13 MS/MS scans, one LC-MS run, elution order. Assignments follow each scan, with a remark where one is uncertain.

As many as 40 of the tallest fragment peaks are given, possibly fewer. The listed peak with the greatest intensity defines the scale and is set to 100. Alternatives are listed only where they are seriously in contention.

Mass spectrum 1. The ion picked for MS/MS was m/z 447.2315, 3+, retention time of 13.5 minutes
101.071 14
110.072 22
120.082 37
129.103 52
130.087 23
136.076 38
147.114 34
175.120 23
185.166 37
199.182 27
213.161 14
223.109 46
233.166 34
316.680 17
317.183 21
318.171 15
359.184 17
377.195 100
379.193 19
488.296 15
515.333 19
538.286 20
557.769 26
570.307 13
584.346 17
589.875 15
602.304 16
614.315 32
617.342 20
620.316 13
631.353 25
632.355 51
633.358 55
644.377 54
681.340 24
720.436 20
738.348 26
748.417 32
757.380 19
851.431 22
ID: unknown

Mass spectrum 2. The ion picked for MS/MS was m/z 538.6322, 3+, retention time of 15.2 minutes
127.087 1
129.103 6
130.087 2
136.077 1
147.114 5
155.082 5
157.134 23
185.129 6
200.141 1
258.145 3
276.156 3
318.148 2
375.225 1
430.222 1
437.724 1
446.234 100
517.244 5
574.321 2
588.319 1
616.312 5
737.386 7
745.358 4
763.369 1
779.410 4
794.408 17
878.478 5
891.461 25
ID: none found
Part of the spectrum fits: AIPGYQAVEK/2 at m/z 538.29, with y1 at 147.11, b2 at 185.13, y2 at 276.16, y3 at 375.23, y5 at 574.32, y6 at 737.39, y7 at 794.41, y8 at 891.46

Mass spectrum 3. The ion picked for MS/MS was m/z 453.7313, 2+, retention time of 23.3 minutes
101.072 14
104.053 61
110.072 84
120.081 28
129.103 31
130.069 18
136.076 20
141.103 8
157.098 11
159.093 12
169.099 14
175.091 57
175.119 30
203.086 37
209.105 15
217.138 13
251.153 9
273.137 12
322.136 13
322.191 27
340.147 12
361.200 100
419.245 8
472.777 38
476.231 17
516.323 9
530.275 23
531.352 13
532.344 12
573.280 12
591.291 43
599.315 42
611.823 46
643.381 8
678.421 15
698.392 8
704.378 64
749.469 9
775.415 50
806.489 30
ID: MAISIEDK (35%)
Peak labels: y5 at 591.29, y6 at 704.38, y7 at 775.42, b2 at 203.09, y1-H2O at 129.10, y5-H2O at 573.28, a2 at 175.09, imm M at 104.05

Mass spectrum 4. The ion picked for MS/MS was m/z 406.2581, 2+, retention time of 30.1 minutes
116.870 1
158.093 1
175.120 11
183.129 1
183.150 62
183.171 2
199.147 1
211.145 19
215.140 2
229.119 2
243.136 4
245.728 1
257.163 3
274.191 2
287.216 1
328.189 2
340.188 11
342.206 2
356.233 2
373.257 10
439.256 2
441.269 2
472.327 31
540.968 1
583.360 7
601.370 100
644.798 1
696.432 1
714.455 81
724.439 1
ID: no confident match

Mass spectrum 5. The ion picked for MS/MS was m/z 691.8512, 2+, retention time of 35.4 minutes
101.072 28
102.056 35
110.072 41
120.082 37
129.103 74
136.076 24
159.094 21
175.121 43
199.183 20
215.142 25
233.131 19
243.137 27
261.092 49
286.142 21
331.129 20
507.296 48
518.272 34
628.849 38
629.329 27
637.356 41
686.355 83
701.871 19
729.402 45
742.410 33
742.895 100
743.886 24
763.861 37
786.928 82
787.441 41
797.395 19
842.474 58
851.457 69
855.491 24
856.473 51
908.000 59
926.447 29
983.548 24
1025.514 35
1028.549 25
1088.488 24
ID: no reliable match
Part of the spectrum fits: ADVIQILLPDER/2 at m/z 691.39, with y1 at 175.12, b3 at 286.14, y5 at 629.33, y6 at 742.41, y7 at 855.49, y8 at 983.55

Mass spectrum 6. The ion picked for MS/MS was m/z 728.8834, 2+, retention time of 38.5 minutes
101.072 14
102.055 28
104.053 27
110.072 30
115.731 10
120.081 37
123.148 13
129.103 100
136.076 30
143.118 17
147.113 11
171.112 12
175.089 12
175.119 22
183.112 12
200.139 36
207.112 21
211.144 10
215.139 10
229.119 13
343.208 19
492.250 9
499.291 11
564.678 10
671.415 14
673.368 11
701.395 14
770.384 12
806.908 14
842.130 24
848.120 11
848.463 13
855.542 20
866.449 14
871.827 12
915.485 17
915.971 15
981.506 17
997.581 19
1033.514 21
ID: no confident match

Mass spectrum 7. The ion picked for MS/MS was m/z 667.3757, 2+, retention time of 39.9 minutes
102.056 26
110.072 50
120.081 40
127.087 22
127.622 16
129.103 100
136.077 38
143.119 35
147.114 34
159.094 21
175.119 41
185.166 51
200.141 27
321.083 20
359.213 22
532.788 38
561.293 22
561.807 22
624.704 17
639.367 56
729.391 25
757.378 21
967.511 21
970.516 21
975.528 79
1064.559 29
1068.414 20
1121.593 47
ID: no peptide assigned

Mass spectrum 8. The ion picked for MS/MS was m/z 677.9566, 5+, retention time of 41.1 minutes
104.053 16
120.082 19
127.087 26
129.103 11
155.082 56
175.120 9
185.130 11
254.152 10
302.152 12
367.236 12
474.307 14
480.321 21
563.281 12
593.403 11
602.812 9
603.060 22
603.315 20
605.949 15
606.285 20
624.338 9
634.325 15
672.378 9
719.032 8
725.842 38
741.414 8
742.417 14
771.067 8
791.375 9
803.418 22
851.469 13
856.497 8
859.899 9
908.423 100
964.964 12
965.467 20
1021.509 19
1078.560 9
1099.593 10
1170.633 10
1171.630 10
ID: LALAKSQIDMQKEYYDTLSGQMNEIRAIR (35%)
Peak labels: y1 at 175.12, y16^2+ at 965.47, b2 at 185.13, b5-NH3 at 480.32, imm M at 104.05

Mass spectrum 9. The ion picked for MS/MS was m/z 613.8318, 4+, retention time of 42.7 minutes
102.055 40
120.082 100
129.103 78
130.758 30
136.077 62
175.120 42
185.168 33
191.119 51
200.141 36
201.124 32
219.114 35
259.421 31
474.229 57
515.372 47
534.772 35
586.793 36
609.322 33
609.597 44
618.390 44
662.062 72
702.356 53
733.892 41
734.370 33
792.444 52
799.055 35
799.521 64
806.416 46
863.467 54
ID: unassigned

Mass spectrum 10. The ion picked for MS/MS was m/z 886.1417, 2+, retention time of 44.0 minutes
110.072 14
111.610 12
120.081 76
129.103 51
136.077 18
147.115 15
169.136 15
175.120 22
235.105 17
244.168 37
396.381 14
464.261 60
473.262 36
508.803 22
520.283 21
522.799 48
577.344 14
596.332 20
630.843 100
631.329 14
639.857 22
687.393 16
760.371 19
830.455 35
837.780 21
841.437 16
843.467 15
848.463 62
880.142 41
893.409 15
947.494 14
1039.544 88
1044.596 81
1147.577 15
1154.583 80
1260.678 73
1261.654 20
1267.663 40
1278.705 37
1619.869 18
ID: no reliable match
Part of the spectrum fits: VGIGHPSLSPVFSILDPTYTFSVPK/3 at m/z 886.82, with y1 at 147.12, y2 at 244.17, b5 at 464.26, b9 at 848.46, y9 at 1039.54, y11 at 1267.66, b16 at 1619.87

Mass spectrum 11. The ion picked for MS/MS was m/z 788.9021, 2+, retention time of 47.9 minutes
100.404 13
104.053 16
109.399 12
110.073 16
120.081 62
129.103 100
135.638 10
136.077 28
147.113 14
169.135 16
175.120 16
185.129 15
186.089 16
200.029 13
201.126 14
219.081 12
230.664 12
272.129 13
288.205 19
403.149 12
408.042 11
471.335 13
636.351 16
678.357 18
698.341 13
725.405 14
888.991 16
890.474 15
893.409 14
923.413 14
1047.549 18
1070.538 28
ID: no peptide assigned

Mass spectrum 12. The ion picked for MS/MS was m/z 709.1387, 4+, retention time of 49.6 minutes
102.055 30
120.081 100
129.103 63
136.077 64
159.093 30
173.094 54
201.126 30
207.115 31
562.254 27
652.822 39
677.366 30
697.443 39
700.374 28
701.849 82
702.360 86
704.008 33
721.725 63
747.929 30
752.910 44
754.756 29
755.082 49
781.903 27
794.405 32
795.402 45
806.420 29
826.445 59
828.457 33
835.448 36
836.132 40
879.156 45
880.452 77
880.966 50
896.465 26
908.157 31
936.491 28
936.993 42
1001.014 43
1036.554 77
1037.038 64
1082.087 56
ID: unassigned

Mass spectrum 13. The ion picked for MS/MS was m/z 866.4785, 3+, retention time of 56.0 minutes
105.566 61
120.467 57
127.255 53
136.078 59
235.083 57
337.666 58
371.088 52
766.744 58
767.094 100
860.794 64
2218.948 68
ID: not identified

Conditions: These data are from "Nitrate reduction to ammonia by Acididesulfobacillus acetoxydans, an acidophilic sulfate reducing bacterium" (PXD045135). Species of origin: Acididesulfobacillus acetoxydans. Sample conditions: strain: DSM 29876; material: cells; medium: anoxic basal medium with glycerol and yeast extract; time: mid-exponential phase; treatment: nitrate as electron acceptor (20 mM nitrate). Protein cleavage by trypsin. Mass spectrometer Orbitrap Exploris 480, fragmentation HCD.